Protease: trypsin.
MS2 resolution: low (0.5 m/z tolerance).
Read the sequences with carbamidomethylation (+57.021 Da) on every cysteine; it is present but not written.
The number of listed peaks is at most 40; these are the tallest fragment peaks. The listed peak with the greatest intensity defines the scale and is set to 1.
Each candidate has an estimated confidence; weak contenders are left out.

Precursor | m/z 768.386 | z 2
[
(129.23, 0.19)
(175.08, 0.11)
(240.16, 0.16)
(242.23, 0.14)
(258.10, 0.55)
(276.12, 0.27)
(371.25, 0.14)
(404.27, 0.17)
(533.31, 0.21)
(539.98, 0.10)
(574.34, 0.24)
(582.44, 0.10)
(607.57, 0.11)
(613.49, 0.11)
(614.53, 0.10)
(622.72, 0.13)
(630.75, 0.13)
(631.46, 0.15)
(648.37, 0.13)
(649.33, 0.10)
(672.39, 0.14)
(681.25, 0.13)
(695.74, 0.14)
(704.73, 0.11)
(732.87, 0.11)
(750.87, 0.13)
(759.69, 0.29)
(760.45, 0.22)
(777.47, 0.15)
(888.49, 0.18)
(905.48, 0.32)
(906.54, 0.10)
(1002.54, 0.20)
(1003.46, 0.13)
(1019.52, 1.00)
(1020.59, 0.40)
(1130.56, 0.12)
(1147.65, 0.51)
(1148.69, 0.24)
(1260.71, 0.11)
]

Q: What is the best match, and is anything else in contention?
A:
* SSTLKNQEDEKTR, 99%

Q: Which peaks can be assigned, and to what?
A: 404.27 y3 +KTR | 533.31 y4 +E | 648.37 y5 +D | 777.47 y6 +E | 905.48 y7 +Q | 1019.52 y8 +N | 1147.65 y9 +K | 574.34 y9++ | 1260.71 y10 +L | 631.46 b6 | 888.49 b8 +QE | 1002.54 y8-NH3 | 1130.56 y9-NH3 | 258.10 b3-H2O | 371.25 b4-H2O | 175.08 b2 or y1 | 276.12 b3 or y2 | 630.75 y10++ or b11++ | 672.39 y11-H2O++ or b12-H2O++ | 759.69 precursor-H2O++ | 906.54 y7 isotope | 1020.59 y8 isotope | 1148.69 y9 isotope